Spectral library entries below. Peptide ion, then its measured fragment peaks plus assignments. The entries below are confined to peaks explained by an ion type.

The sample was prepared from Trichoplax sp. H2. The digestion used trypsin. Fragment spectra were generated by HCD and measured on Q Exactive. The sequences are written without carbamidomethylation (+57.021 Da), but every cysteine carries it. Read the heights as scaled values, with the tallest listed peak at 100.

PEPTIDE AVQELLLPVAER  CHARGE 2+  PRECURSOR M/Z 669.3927
```
* mz=101.071; rel_int=43; ann=imm(Q)
* mz=102.055; rel_int=15; ann=imm(E)
* mz=143.118; rel_int=38; ann=a2
* mz=171.112; rel_int=33; ann=b2
* mz=175.119; rel_int=29; ann=y1
* mz=299.170; rel_int=14; ann=b3
* mz=428.213; rel_int=30; ann=b4
* mz=541.297; rel_int=15; ann=b5
* mz=571.320; rel_int=100; ann=y5
* mz=575.328; rel_int=35; ann=y10-H2O++
* mz=684.399; rel_int=41; ann=y6
* mz=797.482; rel_int=61; ann=y7
* mz=910.574; rel_int=13; ann=y8
* mz=1039.611; rel_int=27; ann=y9
```
Assignment confidence: confident

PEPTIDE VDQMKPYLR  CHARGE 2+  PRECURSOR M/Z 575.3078
```
* mz=84.045; rel_int=28; ann=imm(Q-NH3)
* mz=84.081; rel_int=24; ann=imm(K-NH3)
* mz=86.097; rel_int=41; ann=imm(L/I)
* mz=101.071; rel_int=75; ann=imm(Q)
* mz=136.075; rel_int=7; ann=imm(Y)
* mz=175.118; rel_int=39; ann=y1
* mz=187.107; rel_int=11; ann=a2
* mz=215.102; rel_int=12; ann=b2
* mz=244.093; rel_int=26; ann=DQ internal
* mz=260.141; rel_int=5; ann=MK internal
* mz=343.159; rel_int=56; ann=b3
* mz=459.748; rel_int=32; ann=y7-NH3++
* mz=525.774; rel_int=10; ann=y8++
* mz=531.291; rel_int=6; ann=y4-NH3
* mz=548.317; rel_int=100; ann=y4
* mz=807.453; rel_int=36; ann=y6
* mz=935.508; rel_int=8; ann=y7
```
Assignment confidence: confident